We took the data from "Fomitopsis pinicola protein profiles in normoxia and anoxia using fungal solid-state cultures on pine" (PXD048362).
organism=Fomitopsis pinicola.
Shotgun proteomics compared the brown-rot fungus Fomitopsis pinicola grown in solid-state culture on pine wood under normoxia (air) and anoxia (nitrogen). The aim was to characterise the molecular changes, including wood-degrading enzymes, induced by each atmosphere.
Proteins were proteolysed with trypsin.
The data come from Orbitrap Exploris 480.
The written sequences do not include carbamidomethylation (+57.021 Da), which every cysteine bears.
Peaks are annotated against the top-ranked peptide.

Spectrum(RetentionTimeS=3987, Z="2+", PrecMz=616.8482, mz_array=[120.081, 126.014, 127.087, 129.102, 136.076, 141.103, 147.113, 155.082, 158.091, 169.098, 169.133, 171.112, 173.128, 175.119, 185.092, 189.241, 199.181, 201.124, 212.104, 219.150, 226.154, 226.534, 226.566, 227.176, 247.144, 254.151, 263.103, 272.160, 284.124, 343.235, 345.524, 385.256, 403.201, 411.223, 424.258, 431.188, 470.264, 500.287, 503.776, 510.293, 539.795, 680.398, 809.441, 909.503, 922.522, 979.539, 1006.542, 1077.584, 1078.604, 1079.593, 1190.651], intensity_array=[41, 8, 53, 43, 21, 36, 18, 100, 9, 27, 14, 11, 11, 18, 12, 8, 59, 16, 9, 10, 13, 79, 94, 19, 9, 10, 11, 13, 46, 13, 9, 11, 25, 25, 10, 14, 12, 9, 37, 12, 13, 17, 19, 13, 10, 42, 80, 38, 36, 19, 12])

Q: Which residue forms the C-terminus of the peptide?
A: Residue: lysine (K).

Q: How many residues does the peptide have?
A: The peptide is 12 residues long.

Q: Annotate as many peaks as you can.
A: 127.09 = a2+, 129.10 = y1-H2O+, 136.08 = Imm-Y, 147.11 = y1+, 155.08 = b2+, 226.15 = a3+, 254.15 = b3+, 411.22 = y3+, 424.26 = b5+, 510.29 = y4+, 680.40 = y6+, 809.44 = y7+, 922.52 = y8+, 979.54 = y9+, 1078.60 = y10+

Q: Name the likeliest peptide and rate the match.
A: GPVGLEGLVTYK - confident